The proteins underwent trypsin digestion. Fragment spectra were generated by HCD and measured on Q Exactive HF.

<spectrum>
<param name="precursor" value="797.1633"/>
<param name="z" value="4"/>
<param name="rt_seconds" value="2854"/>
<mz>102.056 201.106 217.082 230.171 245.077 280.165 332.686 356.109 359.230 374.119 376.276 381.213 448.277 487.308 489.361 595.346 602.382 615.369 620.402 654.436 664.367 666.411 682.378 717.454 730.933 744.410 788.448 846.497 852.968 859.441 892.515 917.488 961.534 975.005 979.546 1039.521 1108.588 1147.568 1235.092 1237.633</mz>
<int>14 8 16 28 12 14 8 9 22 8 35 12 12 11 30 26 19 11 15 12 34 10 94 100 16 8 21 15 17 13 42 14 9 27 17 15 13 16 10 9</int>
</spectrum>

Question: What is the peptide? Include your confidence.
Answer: [TMT6plex]-FAFSPLSEEDEEDEQK[TMT6plex]EPMLK[TMT6plex] (confidence 0.99)

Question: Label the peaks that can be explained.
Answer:
- 102.056: imm E
- 217.082: SE internal
- 230.171: tag ion
- 245.077: ED internal
- 356.109: EED-H2O internal
- 359.230: y4^2
- 374.119: EED internal
- 376.276: y1
- 448.277: b2
- 487.308: K[TMT6plex]E internal
- 489.361: y2
- 595.346: b3
- 602.382: y6^2
- 615.369: EQK[TMT6plex] internal
- 620.402: y3
- 664.367: b4-H2O
- 666.411: y7^2
- 682.378: b4
- 717.454: y4
- 730.933: y8^2
- 744.410: EQK[TMT6plex]E internal
- 788.448: y9^2
- 846.497: y5
- 852.968: y10^2
- 892.515: b6
- 917.488: y11^2
- 961.534: b7-H2O
- 975.005: y12^2
- 979.546: b7
- 1039.521: y13^2
- 1108.588: b8
- 1147.568: y15^2
- 1235.092: b17^2
- 1237.633: b9

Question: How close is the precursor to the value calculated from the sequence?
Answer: Theoretical m/z = 797.1596, thus error = +4.6 ppm.

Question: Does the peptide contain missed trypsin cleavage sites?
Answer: Yes; the enzyme missed 1, after K16.

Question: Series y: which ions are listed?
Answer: y1, y2, y3, y4, y5, y6, y7, y8, y9, y10, y11, y12, y13 and y15.

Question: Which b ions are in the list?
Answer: b2, b3, b4, b6, b7, b8, b9 and b17.